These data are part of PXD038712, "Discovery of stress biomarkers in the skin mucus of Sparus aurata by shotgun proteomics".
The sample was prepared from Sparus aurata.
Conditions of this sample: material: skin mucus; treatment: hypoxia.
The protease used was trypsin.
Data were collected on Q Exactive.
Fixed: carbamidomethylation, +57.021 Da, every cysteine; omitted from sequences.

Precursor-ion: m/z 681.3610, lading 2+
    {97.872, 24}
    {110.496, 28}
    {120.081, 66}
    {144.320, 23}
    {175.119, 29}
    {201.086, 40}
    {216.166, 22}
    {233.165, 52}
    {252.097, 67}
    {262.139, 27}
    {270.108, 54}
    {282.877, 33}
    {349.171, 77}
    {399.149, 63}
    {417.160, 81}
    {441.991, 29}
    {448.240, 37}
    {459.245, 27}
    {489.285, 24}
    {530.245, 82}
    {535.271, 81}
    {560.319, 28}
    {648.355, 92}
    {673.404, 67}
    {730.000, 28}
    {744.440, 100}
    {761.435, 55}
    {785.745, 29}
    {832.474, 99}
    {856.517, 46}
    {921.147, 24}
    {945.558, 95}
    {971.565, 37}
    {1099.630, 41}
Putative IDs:
#1 [Acetyl]-ASSELALLSVSDK: secure, 99%
Modified residues: acetylation on the N-terminus | Chemical formula: C58H100N14O23 | Monoisotopic mass: 1360.7086 Da | Precursor error: -0.8 ppm | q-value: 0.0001 | Source protein: Bifunctional purine biosynthesis protein ATIC (ATIC, A0A671WYC6) | Protein positions: 2-14 | Organism: Sparus aurata | Order not fixed by the main ion series: A1-S2, S3-E4, D12-K13
Ion assignments: 201.086 [b2]; 262.139 [y2]; 270.108 [b3-H2O]; 349.171 [y3]; 399.149 [b4-H2O]; 417.160 [b4]; 448.240 [y4]; 530.245 [b5]; 535.271 [y5]; 648.355 [y6]; 761.435 [y7]; 832.474 [y8]; 945.558 [y9]